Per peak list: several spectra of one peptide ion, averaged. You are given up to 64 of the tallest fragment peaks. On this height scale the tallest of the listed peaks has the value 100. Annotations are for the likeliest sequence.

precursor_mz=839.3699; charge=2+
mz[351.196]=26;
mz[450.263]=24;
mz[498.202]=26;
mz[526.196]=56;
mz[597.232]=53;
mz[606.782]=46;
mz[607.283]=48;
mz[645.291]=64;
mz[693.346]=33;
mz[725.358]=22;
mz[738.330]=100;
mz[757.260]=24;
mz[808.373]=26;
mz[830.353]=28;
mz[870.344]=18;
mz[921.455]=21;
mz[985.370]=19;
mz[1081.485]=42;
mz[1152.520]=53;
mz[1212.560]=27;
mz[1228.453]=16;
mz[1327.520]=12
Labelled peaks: 351.196: y3; 450.263: y4; 693.346: y6; 808.373: y7; 921.455: y8; 1081.485: y9; 1152.520: y10; 645.291: y11^2; 738.330: y12^2; 526.196: b4; 597.232: b5; 757.260: b6; 870.344: b7; 985.370: b8; 1228.453: b10; 1327.520: b11; 498.202: a4; 830.353: parent-H2O^2
Interpretation: SDWHAC[+57.0215]LDNEVGFK (confidence 0.99)
Explained intensity: 82% | Backbone bonds with an ion: 9 of 13

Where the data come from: The sample material stems from Zea mays. Which fragmentation method? CID.